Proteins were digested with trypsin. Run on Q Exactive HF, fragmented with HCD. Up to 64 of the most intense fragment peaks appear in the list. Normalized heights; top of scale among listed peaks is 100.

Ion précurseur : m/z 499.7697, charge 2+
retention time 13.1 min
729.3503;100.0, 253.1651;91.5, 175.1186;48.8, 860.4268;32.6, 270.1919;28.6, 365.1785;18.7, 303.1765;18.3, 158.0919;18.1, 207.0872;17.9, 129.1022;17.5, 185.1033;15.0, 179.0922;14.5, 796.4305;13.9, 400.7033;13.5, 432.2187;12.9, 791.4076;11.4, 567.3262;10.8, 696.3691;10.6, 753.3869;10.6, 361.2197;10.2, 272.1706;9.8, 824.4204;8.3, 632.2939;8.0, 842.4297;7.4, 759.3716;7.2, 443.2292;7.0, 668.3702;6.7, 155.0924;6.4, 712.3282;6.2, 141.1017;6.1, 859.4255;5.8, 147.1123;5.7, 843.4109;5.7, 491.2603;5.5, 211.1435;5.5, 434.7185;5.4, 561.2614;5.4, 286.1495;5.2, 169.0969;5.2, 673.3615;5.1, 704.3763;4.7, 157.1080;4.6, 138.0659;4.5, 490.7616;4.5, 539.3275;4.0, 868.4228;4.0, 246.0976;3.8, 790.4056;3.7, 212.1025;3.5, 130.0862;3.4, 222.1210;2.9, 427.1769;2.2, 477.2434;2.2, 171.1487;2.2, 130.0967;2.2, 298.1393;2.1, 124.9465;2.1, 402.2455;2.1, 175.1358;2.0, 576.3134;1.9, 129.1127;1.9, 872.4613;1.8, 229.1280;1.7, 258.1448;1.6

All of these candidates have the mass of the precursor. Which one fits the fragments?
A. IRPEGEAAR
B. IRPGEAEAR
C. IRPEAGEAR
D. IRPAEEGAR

Answer: D

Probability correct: 0.99
Assignments:
175.1186 → y1 +R
303.1765 → y3 +GA
432.2187 → y4 +E
561.2614 → y5 +E
632.2939 → y6 +A
729.3503 → y7 +P
365.1785 → y7++
443.2292 → y8++ +R
270.1919 → b2 +IR
567.3262 → b5 +PAE
696.3691 → b6 +E
753.3869 → b7 +G
824.4204 → b8 +A
157.1080 → y1-H2O
158.0919 → y1-NH3
229.1280 → y2-NH3
286.1495 → y3-NH3
712.3282 → y7-NH3
868.4228 → y8-NH3
434.7185 → y8-NH3++
253.1651 → b2-NH3
539.3275 → a5
668.3702 → a6
796.4305 → a8
490.7616 → precursor-H2O++
491.2603 → precursor-NH3++
141.1017 → int PA-CO
169.0969 → int PA
298.1393 → int PAE
129.1127 → imm(R)